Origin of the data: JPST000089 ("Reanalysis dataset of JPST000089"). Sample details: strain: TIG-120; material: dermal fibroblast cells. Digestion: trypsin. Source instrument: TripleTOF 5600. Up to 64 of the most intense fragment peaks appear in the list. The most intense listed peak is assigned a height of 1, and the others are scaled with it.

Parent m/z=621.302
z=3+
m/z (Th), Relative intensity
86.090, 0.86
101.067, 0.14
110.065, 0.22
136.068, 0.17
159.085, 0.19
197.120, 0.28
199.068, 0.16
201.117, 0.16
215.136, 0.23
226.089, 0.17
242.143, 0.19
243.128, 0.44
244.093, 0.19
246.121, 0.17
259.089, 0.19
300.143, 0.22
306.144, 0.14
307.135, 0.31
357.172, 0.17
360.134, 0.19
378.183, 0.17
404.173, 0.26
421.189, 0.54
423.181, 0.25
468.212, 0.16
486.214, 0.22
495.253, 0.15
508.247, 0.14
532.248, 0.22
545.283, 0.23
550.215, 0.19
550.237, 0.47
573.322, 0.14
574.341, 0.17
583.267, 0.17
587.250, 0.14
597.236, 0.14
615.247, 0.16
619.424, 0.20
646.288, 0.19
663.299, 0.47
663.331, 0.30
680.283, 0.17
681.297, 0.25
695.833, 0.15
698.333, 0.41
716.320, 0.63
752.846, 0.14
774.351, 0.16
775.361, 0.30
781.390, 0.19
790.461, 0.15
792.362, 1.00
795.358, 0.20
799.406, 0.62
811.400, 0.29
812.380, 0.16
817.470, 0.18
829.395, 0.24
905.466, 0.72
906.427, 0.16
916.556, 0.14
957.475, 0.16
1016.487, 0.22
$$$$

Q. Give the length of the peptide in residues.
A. 15 residues in total.

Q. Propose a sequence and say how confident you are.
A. ENLEETLQLEIENC[Carbamidomethyl]K - 99%

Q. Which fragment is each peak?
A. 792.362 y6; 716.320 b6; 421.189 y3; 550.237 y4; 829.395 b7; 486.214 b4; 1016.487 y8-NH3; 244.093 b2; 646.288 y5-NH3; 357.172 b3; 774.351 y6-H2O; 468.212 b4-H2O; 812.380 b7-NH3; 508.247 y8-H2O(2+)

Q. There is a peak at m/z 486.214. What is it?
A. Peak m/z 486.214 -> b4: the first 4 residues (ENLE), charge 1+.

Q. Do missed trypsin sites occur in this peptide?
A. None.

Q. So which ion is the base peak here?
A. The ion y6 accounts for m/z 792.362: the last 6 residues (EIENCK), charge 1+.